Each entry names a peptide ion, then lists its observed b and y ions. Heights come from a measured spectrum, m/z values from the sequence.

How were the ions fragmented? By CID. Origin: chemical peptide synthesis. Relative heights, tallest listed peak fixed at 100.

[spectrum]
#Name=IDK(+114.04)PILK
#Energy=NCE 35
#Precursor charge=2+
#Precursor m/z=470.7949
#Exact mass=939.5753
No.         mass        norm. int.  assignment
-----------------------------------------------
1           712.472     100         y5+
2           356.739     82          y5++
3           414.253     80          y6++
4           827.499     75          y6+
5           260.197     39          y2+
6           794.477     36          b6+
7           229.118     31          b2+
8           681.393     17          b5+
9           147.113     15          y1+
10          373.281     6           y3+
11          568.309     3           b4+
12          341.200     2           b5++
13          397.742     2           b6++

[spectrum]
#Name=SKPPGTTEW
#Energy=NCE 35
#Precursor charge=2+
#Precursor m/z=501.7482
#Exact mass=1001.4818
No.         mass        norm. int.  assignment
-----------------------------------------------
1           787.362     100         y7+
2           216.134     34          b2+
3           798.399     14          b8+
4           205.097     7           y1+
5           435.187     4           y3+
6           669.357     3           b7+
7           399.703     2           b8++
8           568.309     2           b6+
9           690.309     2           y6+
10          410.240     1           b4+
11          458.232     1           y8++

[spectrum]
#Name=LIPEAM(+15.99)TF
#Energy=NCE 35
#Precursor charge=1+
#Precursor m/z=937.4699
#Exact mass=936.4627
No.         mass        norm. int.  assignment
-----------------------------------------------
1           711.302     100         y6+
2           772.391     6           b7+
3           671.343     4           b6+
4           485.206     1           y4+
5           524.308     1           b5+

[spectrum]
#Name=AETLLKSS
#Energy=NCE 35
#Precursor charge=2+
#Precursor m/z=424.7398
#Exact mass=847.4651
No.         mass        norm. int.  assignment
-----------------------------------------------
1           648.393     100         y6+
2           656.398     71          b6+
3           201.087     57          b2+
4           528.303     57          b5+
5           193.082     50          y2+
6           434.261     29          y4+
7           743.430     29          b7+
8           302.135     21          b3+
9           321.177     21          y3+
10          547.345     21          y5+
11          324.700     14          y6++
12          389.221     7           y7++

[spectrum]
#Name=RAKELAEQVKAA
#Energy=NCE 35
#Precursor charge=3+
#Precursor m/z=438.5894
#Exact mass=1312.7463
No.         mass        norm. int.  assignment
-----------------------------------------------
1           415.243     100         y8++
2           577.338     87          b10++
3           399.727     85          b7++
4           513.291     72          b9++
5           645.357     46          y6+
6           612.857     36          b11++
7           516.314     33          y5+
8           335.206     31          b6++
9           356.240     31          b3+
10          463.756     31          b8++
11          289.187     28          y3+
12          299.687     28          b5++
13          161.092     26          y2+
14          388.255     26          y4+
15          485.283     26          b4+
16          228.146     21          b2+
17          598.367     21          b5+
18          669.404     18          b6+
19          716.394     18          y7+
20          1025.574    15          b9+
21          243.145     10          b4++
22          798.447     10          b7+
23          579.330     8           y11++
24          258.661     5           y5++
25          358.701     5           y7++
26          926.505     5           b8+

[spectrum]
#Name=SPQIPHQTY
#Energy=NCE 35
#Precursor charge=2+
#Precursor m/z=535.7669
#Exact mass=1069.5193
No.         mass        norm. int.  assignment
-----------------------------------------------
1           645.299     100         y5+
2           426.235     54          b4+
3           445.230     36          b8++
4           492.251     26          y8++
5           758.383     23          y6+
6           313.151     12          b3+
7           443.725     12          y7++
8           788.405     10          b7+
9           886.442     10          y7+
10          283.129     8           y2+
11          394.706     8           b7++
12          660.346     7           b6+
13          548.246     6           y4+
14          182.081     5           y1+
15          185.092     5           b2+
16          889.453     5           b8+
17          411.187     4           y3+
18          323.153     3           y5++
19          523.287     3           b5+

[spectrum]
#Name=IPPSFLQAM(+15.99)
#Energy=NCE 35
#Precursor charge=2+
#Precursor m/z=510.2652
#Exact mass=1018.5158
No.         mass        norm. int.  assignment
-----------------------------------------------
1           783.440     100         b7+
2           478.233     79          y4+
3           237.090     59          y2+
4           655.381     56          b6+
5           542.297     55          b5+
6           854.477     54          b8+
7           365.149     35          y3+
8           166.053     33          y1+
9           809.386     13          y7+
10          625.301     11          y5+
11          395.229     10          b4+
12          211.144     5           b2+
13          308.197     1           b3+
14          712.333     1           y6+
15          906.439     1           y8+

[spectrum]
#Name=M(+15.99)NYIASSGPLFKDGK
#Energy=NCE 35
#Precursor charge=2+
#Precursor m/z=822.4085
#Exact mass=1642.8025
No.         mass        norm. int.  assignment
-----------------------------------------------
1           804.461     100         y7+
2           1106.584    86          y11+
3           1035.547    57          y10+
4           425.149     49          b3+
5           861.483     27          y8+
6           948.515     27          y9+
7           1219.668    27          y12+
8           1440.683    24          b13+
9           691.869     16          y13++
10          538.233     14          b4+
11          594.325     14          y5+
12          262.086     11          b2+
13          447.256     11          y4+
14          609.270     11          b5+
15          319.161     8           y3+
16          610.338     8           y12++
17          748.891     8           y14++
18          783.334     8           b7+
19          1382.731    8           y13+
20          707.409     5           y6+
21          720.845     5           b13++
22          749.356     5           b14++
23          1197.561    5           b11+
24          553.796     3           y11++
25          696.302     3           b6+
26          1050.492    3           b10+
27          1325.656    3           b12+
28          1496.774    3           y14+
29          1497.704    3           b14+

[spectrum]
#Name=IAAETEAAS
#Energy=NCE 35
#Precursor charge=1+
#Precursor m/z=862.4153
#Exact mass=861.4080
No.         mass        norm. int.  assignment
-----------------------------------------------
1           757.373     100         b8+
2           686.336     31          b7+
3           615.298     10          b6+
4           486.256     4           b5+
5           678.294     4           y7+
6           749.331     3           y8+
7           385.208     2           b4+
8           607.257     2           y6+

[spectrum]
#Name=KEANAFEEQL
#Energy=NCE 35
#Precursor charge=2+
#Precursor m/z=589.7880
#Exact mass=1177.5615
No.         mass        norm. int.  assignment
-----------------------------------------------
1           524.241     100         b9++
2           661.330     43          b6+
3           790.373     43          b7+
4           919.416     35          b8+
5           514.262     29          b5+
6           665.314     23          y5+
7           460.211     19          b8++
8           518.246     15          y4+
9           1047.474    13          b9+
10          260.160     10          y2+
11          389.203     9           y3+
12          443.225     8           b4+
13          736.351     7           y6+
14          258.145     6           b2+
15          329.182     6           b3+
16          850.394     6           y7+
17          921.431     3           y8+
18          395.690     2           b7++